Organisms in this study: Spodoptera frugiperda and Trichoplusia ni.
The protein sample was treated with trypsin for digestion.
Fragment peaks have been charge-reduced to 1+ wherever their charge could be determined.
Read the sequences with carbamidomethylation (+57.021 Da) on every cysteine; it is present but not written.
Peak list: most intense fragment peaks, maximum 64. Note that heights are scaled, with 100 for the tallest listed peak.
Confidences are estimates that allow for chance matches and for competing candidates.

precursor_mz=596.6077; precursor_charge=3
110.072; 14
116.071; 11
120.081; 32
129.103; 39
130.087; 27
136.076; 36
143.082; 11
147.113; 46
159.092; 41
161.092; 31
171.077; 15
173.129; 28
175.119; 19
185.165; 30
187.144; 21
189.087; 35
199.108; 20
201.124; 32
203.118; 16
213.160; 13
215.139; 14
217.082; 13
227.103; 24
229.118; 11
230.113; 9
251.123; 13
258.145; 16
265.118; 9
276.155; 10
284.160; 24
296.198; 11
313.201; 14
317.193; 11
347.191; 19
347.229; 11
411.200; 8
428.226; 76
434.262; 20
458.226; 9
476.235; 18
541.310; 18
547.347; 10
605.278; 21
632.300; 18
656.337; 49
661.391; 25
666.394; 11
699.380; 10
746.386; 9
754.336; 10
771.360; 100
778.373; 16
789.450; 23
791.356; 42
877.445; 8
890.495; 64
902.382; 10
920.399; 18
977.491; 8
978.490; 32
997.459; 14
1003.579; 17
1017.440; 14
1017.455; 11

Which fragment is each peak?
147.113 y1 +K; 276.155 y2 +E; 347.191 y3 +A; 476.235 y4 +E; 605.278 y5 +E; 791.356 y6 +W; 920.399 y7 +E; 1017.455 y8 +P; 313.201 b3 +RGV; 428.226 b4 +D; 541.310 b5 +I; 656.337 b6 +D; 771.360 b7 +D; 997.459 b9 +PE; 129.103 y1-H2O; 130.087 y1-NH3; 258.145 y2-H2O; 458.226 y4-H2O; 902.382 y7-H2O; 411.200 b4-NH3; 754.336 b7-NH3; 199.108 internal PE-CO; 201.124 internal DI-CO; 227.103 internal PE; 229.118 internal DI; 159.092 imm W

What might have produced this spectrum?
RGVDIDDPEWEEAEK
Confidence: very high, 99%

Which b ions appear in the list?
b3, b4, b5, b6, b7 and b9.

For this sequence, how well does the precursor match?
Calculation gives m/z 596.6076, hence an error of +0.2 ppm.